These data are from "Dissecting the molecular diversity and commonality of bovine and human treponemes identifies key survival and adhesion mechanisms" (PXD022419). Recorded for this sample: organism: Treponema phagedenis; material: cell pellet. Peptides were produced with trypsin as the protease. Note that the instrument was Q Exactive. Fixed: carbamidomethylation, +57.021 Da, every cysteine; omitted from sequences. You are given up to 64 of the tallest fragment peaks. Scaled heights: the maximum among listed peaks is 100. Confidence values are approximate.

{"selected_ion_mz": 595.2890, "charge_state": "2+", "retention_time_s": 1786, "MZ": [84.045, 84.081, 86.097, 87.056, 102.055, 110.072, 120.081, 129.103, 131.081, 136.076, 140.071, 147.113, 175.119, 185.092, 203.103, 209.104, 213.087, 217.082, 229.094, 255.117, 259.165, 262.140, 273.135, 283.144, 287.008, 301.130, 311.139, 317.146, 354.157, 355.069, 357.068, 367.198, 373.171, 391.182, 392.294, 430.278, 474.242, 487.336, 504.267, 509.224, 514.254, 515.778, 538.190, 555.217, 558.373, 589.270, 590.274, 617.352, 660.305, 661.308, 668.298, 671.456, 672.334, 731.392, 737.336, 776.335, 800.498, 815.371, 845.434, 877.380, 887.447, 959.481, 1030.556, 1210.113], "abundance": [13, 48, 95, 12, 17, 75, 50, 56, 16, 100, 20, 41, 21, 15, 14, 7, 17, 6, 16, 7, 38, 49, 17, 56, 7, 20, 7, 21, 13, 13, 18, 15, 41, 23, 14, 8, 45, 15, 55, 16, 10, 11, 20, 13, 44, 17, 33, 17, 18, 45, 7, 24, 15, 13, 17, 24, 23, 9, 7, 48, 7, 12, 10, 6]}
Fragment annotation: 86.097 = Imm-L/I; 129.103 = y1-H2O; 504.267 = y4; 262.140 = y2; 84.081 = Imm-K-NH3; 147.113 = y1; 373.171 = y3-H2O; 391.182 = y3; 317.146 = a3; 102.055 = a1; 213.087 = b2-H2O; 617.352 = y5; 203.103 = a2; 84.045 = Imm-E-H2O; 555.217 = b5-H2O; 731.392 = y6; 87.056 = Imm-N; 959.481 = y8; 845.434 = y7; 668.298 = b6-H2O
Candidates, best first:
- ETNNNILEDK (0.99)
Modified residues: none
Mass error: +1.0 ppm
Matched intensity: 36%
Bond coverage: 8 of 9
Precursor neutral mass: 1188.563 Da
Residues the ladder does not order: E1-T2